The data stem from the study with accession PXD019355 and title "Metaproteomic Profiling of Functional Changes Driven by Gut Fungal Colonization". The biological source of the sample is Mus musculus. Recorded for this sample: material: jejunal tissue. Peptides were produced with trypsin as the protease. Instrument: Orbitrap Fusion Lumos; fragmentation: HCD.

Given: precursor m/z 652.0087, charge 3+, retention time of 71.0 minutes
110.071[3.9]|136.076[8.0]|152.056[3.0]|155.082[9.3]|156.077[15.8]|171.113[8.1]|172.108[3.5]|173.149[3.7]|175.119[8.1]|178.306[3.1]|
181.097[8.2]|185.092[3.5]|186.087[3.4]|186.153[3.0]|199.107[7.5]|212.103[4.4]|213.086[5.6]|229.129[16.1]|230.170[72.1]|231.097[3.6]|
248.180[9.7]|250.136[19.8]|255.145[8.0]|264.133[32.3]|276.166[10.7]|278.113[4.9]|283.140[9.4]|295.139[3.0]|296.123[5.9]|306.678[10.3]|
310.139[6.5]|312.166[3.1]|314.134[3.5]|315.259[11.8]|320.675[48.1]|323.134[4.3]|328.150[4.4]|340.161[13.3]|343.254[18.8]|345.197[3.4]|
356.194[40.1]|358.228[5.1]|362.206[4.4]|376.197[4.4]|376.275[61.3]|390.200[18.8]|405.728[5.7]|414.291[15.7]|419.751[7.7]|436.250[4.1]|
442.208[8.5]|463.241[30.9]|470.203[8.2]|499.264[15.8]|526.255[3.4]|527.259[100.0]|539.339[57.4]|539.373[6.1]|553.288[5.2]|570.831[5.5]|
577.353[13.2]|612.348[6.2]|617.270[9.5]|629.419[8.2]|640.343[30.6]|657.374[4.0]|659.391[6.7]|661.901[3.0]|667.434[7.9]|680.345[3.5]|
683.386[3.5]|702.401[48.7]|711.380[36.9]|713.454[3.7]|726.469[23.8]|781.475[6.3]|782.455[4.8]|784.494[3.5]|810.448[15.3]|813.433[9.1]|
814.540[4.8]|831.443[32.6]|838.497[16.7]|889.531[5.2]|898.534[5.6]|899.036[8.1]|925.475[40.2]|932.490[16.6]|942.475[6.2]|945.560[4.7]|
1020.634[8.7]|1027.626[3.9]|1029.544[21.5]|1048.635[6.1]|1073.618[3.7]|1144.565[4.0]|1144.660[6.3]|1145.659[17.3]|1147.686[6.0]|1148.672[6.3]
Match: [+229.1629]-C[+57.0215]HLAVDPTEYYK[+229.1629], 99%
Formula: C83[13C]8H138N18[15N]2O25S
Calculated monoisotopic mass: 1953.0072 Da
Matched intensity: 64%
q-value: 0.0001
Protein: Mucin-2 (Muc2, Q80Z19)
Position in protein: 599-610
Stretches of unproven order: none
Fragment assignments:
- y1, 376.275
- y2, 539.339
- y3, 702.401
- y4, 831.443
- y5, 932.490
- y6, 1029.544
- y7, 1144.565
- b1, 390.200
- b2, 527.259
- b2^2+, 264.133
- b3, 640.343
- b3^2+, 320.675
- b4, 711.380
- b4^2+, 356.194
- b5, 810.448
- b5^2+, 405.728
- b6, 925.475
- b6^2+, 463.241
- y4-H2O, 813.433
- b8-H2O^2+, 553.288
- a1, 362.206
- a2, 499.264
- a3, 612.348
- a4, 683.386
- a5, 782.455
- internal AV, 171.113
- internal PT-H2O, 181.097
- internal DP-CO, 185.092
- internal PT, 199.107
- internal DP, 213.086
- internal TE, 231.097
- internal DPT-H2O, 296.123
- internal PTE-H2O, 310.139
- internal DPT, 314.134
- internal PTE, 328.150
- Imm-H, 110.071
- Imm-Y, 136.076
- intact tag, 230.170